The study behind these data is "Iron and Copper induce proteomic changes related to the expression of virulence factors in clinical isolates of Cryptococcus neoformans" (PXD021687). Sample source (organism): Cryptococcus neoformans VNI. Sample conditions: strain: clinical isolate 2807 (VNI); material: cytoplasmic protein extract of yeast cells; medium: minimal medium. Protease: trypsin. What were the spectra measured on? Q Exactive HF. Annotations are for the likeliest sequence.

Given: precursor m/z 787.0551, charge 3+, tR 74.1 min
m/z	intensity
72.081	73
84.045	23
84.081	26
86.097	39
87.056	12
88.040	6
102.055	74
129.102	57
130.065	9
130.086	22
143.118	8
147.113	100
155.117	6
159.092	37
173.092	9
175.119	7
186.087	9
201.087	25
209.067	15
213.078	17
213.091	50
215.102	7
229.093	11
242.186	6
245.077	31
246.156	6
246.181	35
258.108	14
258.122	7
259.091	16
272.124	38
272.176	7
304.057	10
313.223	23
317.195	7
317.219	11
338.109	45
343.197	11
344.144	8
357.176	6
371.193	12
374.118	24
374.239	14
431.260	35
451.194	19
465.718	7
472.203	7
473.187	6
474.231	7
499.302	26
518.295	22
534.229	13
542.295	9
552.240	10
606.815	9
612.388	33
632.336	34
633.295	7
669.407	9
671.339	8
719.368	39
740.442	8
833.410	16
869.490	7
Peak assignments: Imm-V (72.081), Imm-E-H2O (84.045), Imm-K-NH3 (84.081), Imm-L/I (86.097), Imm-N (87.056), Imm-D (88.040), Imm-E (102.055), y1-H2O (129.102), y1-NH3 (130.086), y1 (147.113), Imm-W (159.092), int AE-CO (173.092), int AN (186.087), int AE (201.087), int VD (215.102), int NN (229.093), b2 (242.186), int DE (245.077), y2 (246.181), int GAE (258.108), int AW (258.122), int EE (259.091), b3 (313.223), y3 (317.219), int EVD (344.144), int GAEV (357.176), int LGAE (371.193), int DEE (374.118), y4 (374.239), y5 (431.260), y10-NH3 2+ (465.718), int EVDE (473.187), y10 2+ (474.231), b4 (499.302), y6 (518.295), b10 2+ (542.295), b11 2+ (606.815), b5 (612.388), y7 (632.336), b6 (669.407), b12 2+ (671.339), y8 (719.368), b7 (740.442), y9 (833.410), b8 (869.490)
Peptide call: KLAWLGAEVDEEANNSNSGGAVK
Estimated probability: 99%
PTMs: none; Precursor mass error: -0.7 ppm; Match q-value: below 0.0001; From protein: Probable acetate kinase (CNAG_06432, J9W3A6); Taxon: Cryptococcus neoformans; Measured neutral mass: 2358.143 Da